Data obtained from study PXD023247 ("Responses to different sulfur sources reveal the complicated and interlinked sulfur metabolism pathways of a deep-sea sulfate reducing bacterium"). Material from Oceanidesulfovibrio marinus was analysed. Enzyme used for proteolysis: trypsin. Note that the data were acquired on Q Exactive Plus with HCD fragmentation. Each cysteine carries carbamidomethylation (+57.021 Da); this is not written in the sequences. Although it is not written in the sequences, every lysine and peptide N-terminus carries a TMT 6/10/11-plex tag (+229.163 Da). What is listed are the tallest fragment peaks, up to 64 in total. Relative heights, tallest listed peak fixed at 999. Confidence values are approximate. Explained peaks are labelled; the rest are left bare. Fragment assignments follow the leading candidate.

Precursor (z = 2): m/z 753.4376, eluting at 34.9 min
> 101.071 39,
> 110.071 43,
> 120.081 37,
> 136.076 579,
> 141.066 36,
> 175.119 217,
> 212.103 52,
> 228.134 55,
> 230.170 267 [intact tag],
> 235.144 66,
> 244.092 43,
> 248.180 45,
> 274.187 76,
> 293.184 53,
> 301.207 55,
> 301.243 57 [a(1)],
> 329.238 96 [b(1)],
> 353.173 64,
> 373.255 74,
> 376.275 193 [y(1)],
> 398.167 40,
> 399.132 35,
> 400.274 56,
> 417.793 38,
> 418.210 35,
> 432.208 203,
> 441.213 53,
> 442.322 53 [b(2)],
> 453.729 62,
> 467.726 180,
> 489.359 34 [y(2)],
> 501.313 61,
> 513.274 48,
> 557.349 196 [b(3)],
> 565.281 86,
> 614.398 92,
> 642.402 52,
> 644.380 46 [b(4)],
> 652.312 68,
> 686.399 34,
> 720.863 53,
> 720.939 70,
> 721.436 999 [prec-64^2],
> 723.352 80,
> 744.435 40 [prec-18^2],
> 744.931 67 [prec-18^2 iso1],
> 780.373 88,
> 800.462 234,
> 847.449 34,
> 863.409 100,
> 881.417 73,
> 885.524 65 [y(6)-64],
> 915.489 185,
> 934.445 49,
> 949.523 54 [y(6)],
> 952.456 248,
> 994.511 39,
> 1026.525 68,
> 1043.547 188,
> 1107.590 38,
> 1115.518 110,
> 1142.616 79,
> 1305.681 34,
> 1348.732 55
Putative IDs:
- VLDSPEM(ox)LK (0.90)
Modifications: oxidation on M7 | Formula: C61[13C]8H118N12[15N]2O20S | Precursor mass error: +2.0 ppm | Intensity explained: 32% | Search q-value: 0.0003 | Protein match: Uncharacterized protein (DQK91_01790, A0A6P1ZQ90) | Position in protein: 96-104 | Species: Oceanidesulfovibrio marinus | Observed mass: 1504.861 Da
Another precursor seems to contribute: GYDSAGTAYVQDGELQVVR [z=3] - 175.119 y(1), 274.187 y(2), 373.255 y(3), 501.313 y(4), 565.281 b(3), 614.398 y(5), 652.312 b(4), 723.352 b(5), 780.373 b(6), 800.462 y(7), 881.417 b(7), 915.489 y(8), 952.456 b(8), 1043.547 y(9), 1115.518 b(9), 1142.616 y(10), 1305.681 y(11)